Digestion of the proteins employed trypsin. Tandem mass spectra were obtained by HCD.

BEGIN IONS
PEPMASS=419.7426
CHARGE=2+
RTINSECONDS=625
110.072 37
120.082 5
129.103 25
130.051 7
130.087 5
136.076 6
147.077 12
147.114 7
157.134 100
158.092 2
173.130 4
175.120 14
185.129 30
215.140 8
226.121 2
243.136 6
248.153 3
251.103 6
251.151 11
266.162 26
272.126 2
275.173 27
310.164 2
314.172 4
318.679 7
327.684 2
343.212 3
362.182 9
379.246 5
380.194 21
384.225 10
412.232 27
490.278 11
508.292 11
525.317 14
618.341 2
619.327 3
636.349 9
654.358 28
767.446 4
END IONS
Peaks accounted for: 110.072 is immonium H, 130.051 is y1-NH3, 147.077 is y1, 157.134 is a2, 185.129 is b2, 215.140 is int LE-CO, 243.136 is int LE, 251.151 is int LH, 266.162 is int HK, 275.173 is y2, 314.172 is b3, 318.679 is y5-H2O^2+, 327.684 is y5^2+, 362.182 is int ELH-H2O, 379.246 is int LHK, 380.194 is int ELH, 384.225 is y6^2+, 412.232 is y3, 508.292 is y4-NH3, 525.317 is y4, 636.349 is y5-H2O, 654.358 is y5, 767.446 is y6
Proposed sequence: ALELHKQ
Match probability: 0.99
Error: -0.2 ppm | Precursor neutral mass: 837.471 Da | Order taken from the database: none